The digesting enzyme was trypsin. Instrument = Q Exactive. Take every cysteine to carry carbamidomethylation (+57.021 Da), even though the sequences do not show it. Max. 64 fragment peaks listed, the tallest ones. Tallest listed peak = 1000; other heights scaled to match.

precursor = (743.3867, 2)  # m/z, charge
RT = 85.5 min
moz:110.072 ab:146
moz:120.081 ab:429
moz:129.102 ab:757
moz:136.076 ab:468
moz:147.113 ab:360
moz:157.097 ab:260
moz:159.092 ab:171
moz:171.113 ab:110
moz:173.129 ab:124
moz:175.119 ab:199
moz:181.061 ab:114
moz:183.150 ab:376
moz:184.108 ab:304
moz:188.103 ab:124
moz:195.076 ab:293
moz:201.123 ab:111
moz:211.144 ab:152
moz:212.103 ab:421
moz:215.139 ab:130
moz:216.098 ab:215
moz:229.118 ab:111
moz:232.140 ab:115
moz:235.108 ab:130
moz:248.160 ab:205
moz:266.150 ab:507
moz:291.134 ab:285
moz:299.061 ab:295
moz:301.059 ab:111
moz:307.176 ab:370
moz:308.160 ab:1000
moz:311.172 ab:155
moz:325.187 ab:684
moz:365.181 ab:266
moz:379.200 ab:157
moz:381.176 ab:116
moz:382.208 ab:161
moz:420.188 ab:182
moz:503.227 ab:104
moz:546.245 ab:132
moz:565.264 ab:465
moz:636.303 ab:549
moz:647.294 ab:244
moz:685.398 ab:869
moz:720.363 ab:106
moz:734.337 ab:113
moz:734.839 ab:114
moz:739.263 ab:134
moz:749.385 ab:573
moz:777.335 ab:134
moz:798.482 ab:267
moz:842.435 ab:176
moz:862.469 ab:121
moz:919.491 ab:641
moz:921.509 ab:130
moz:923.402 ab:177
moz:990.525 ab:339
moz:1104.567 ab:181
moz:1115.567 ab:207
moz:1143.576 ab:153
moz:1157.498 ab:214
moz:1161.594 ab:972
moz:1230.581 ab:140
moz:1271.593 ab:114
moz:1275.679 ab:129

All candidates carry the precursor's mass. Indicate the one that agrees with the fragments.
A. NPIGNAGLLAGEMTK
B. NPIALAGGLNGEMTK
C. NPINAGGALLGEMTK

Answer: A

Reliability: 99%
Interpreted peaks: y1-H2O 129.102, y1 147.113, internal-IG 171.113, internal-PI-CO 183.150, a2 184.108, b2-NH3 195.076, internal-PI 211.144, b2 212.103, y2 248.160, b3-H2O 307.176, b3-NH3 308.160, b3 325.187, b4-NH3 365.181, y3 379.200, b4 382.208, y5 565.264, y6 636.303, b8-NH3 720.363, y7 749.385, y8 862.469, y9 919.491, b10 921.509, y10 990.525, y11 1104.567, y12-H2O 1143.576, y12 1161.594